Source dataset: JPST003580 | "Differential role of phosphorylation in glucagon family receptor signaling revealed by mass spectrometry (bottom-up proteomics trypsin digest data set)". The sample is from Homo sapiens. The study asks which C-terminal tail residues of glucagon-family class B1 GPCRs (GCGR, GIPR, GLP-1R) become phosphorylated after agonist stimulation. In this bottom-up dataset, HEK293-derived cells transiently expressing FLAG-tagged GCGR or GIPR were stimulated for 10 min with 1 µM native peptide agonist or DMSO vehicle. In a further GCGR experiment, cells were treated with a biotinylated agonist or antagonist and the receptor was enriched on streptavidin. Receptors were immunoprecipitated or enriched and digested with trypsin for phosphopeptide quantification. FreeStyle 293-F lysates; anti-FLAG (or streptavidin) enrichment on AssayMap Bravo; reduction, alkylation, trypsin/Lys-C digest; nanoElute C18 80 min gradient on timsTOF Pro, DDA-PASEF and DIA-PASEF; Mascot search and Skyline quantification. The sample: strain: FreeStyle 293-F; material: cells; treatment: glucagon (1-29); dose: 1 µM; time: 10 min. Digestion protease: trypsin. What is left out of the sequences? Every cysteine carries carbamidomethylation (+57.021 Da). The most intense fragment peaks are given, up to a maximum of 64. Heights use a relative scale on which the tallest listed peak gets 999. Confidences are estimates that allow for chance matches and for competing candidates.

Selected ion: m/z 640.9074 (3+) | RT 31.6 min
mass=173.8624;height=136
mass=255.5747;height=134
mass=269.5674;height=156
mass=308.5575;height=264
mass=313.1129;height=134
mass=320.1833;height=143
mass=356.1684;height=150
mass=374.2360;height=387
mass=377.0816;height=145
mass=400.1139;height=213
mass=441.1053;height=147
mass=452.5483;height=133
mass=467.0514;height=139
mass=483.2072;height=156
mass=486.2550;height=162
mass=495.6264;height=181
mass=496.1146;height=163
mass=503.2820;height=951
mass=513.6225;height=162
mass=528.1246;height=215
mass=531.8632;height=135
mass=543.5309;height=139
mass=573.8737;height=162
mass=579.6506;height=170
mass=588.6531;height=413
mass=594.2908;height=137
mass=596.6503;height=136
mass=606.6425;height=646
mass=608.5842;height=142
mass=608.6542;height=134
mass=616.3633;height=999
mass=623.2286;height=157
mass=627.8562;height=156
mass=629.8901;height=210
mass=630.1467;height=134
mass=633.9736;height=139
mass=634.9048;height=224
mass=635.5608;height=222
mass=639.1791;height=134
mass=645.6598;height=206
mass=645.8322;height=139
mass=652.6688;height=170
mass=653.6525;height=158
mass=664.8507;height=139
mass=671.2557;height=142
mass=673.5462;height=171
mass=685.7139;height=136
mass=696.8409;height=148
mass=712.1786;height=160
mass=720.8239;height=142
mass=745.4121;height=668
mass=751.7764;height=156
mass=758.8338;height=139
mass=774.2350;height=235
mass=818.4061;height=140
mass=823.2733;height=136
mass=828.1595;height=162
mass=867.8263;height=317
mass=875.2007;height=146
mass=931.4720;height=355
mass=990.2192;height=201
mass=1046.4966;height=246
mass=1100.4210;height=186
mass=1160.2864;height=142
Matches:
  DASQCQM[+15.9949]DGEEIEVQK with a calcium ion in place of two protons (+37.947 Da) (unlocalised) (uncertain)
Neutral mass: 1919.700 Da
Peak labels: 374.2360 y3+ | 486.2550 y4-NH3+ | 503.2820 y4+ | 616.3633 y5+ | 634.9048 prec-H2O+++ | 671.2557 y11-H2O++ | 745.4121 y6+ | 751.7764 y12-NH3++ | 867.8263 y14++ | 931.4720 y8+